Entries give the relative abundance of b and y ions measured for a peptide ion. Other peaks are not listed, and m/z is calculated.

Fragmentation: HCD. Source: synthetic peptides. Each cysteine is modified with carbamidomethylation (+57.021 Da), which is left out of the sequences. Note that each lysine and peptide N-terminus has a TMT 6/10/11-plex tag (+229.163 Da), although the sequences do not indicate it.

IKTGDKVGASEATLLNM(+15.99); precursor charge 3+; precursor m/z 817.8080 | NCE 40
#1 166.053 <1000> y1
#2 280.096 <820> y2
#3 343.254 <200> b1
#4 350.760 <50> b2^2+
#5 393.180 <80> y3
#6 401.284 <30> b3^2+
#7 429.794 <20> b4^2+
#8 487.308 <320> b5^2+
#9 665.937 <210> b6^2+
#10 700.512 <120> b2
#11 715.471 <160> b7^2+
#12 743.982 <180> b8^2+
#13 779.500 <200> b9^2+
#14 823.016 <200> b10^2+
#15 887.538 <770> b11^2+
#16 923.056 <540> b12^2+
#17 973.608 <630> b5
#18 1030.122 <70> b14^2+
#19 1330.866 <20> b6

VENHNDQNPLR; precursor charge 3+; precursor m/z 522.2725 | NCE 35
#1 175.119 <370> y1
#2 193.132 <10> y3^2+
#3 288.203 <20> y2
#4 329.239 <100> b1
#5 355.195 <490> b4^2+
#6 385.256 <440> y3
#7 412.217 <400> b5^2+
#8 428.717 <10> y7^2+
#9 458.281 <320> b2
#10 469.730 <550> b6^2+
#11 497.247 <140> y8^2+
#12 499.299 <290> y4
#13 533.759 <160> b7^2+
#14 554.268 <50> y9^2+
#15 572.324 <1000> b3
#16 590.781 <270> b8^2+
#17 618.789 <10> y10^2+
#18 627.357 <490> y5
#19 639.307 <60> b9^2+
#20 709.383 <120> b4
#21 742.384 <460> y6
#22 856.427 <460> y7
#23 938.453 <10> b6

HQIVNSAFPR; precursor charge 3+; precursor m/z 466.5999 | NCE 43
#1 175.119 <180> y1
#2 184.118 <110> b1^2+
#3 210.124 <10> y3^2+
#4 248.147 <480> b2^2+
#5 272.172 <200> y2
#6 304.690 <50> b3^2+
#7 367.229 <1000> b1
#8 419.240 <90> y3
#9 490.277 <100> y4
#10 495.288 <730> b2
#11 577.309 <140> y5
#12 608.372 <100> b3
#13 691.352 <210> y6
#14 790.421 <70> y7

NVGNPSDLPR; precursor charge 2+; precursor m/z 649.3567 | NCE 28
#1 175.119 <70> y1
#2 272.172 <90> y2
#3 344.213 <100> b1
#4 385.256 <1000> y3
#5 443.282 <120> b2
#6 500.303 <40> b3
#7 614.346 <170> b4
#8 684.367 <80> y6
#9 798.431 <20> b6
#10 855.432 <90> y8
#11 913.458 <650> b7
#12 954.500 <70> y9
#13 1026.542 <110> b8
#14 1123.594 <20> b9

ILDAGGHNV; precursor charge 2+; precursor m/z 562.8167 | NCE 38
#1 232.129 <80> y2
#2 343.254 <170> b1
#3 369.188 <80> y3
#4 426.210 <10> y4
#5 447.256 <320> b7^2+
#6 456.338 <100> b2
#7 483.231 <10> y5
#8 504.277 <230> b8^2+
#9 571.365 <470> b3
#10 642.402 <100> b4
#11 699.424 <240> b5
#12 756.445 <1000> b6
#13 893.504 <30> b7

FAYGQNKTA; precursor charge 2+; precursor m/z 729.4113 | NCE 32
#1 377.239 <960> b1
#2 448.276 <1000> b2
#3 548.361 <230> y3
#4 611.339 <680> b3
#5 634.364 <750> b7^2+
#6 662.403 <420> y4
#7 668.361 <220> b4
#8 684.887 <450> b8^2+
#9 790.462 <200> y5
#10 796.419 <370> b5
#11 847.484 <990> y6
#12 910.462 <190> b6
#13 1010.547 <920> y7
#14 1081.584 <1000> y8